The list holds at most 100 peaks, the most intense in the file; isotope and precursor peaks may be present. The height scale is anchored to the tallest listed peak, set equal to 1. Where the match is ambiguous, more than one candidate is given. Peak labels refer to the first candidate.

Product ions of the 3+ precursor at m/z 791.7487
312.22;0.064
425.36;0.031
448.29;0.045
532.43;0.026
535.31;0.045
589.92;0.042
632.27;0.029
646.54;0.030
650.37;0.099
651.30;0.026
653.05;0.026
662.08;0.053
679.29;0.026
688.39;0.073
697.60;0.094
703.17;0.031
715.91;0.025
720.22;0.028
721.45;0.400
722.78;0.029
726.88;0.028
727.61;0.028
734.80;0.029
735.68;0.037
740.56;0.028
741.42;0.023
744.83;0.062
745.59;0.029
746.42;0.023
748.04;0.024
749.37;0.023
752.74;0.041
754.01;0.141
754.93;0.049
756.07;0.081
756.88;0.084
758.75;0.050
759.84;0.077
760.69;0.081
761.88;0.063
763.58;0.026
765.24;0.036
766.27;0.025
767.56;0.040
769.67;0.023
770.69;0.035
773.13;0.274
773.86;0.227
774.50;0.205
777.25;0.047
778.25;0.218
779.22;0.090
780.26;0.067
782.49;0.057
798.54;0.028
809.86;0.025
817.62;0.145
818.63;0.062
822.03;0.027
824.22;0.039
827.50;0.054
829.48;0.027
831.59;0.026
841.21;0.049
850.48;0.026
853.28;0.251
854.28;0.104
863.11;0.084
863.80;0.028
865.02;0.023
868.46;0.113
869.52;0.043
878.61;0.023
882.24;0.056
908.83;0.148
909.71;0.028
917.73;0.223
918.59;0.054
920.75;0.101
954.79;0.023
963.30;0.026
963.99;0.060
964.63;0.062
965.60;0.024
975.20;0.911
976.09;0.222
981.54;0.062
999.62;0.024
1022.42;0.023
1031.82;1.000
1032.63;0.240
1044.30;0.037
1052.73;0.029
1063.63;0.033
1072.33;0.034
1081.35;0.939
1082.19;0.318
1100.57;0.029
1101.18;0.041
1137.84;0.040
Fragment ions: 312.22 b_3, 425.36 b_4, 650.37 y_17³⁺, 721.45 b_13²⁺, 740.56 b_7, 817.62 y_14²⁺, 853.28 y_15²⁺, 917.73 y_16²⁺, 975.20 y_17²⁺, 1031.82 y_18²⁺, 1063.63 y_9, 1081.35 y_19²⁺
Sequences that fit: {"VLVLDEADNLLDMGFRPQISK": 0.99}
Chemical formula: C105H173N27O33S
Calculated monoisotopic mass: 2372.2410 Da
Explained intensity: 43%
Bonds covered: 8 of 20
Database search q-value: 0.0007
Precursor neutral mass: 2372.224 Da
Order taken from the database: V1-L2, D8-D12, G14-K21

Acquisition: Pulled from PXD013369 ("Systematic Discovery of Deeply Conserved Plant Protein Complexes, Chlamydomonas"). Species of origin: Chlamydomonas reinhardtii. Co-fractionation mass spectrometry (CF-MS) of Chlamydomonas reinhardtii native protein extracts, used to find conserved plant protein complexes. Whole-organism extract of strain UTEX 90 was separated by size exclusion and by ion exchange chromatography. An attempted nuclear extract of the cell-wall-less strain UTEX 2337 was separated by size exclusion. Each fraction was analysed by LC-MS/MS. Conditions of this sample: run type: fraction series; strain: UTEX 2337 (cell wall-less); material: whole cells; extract: nuclear extract (CelLytic PN kit); method: size exclusion fractionation (BioSep-SEC-s4000), Orbitrap Fusion; fraction: 34. The proteins underwent trypsin digestion. Expect fragment mass errors of up to 0.5 m/z.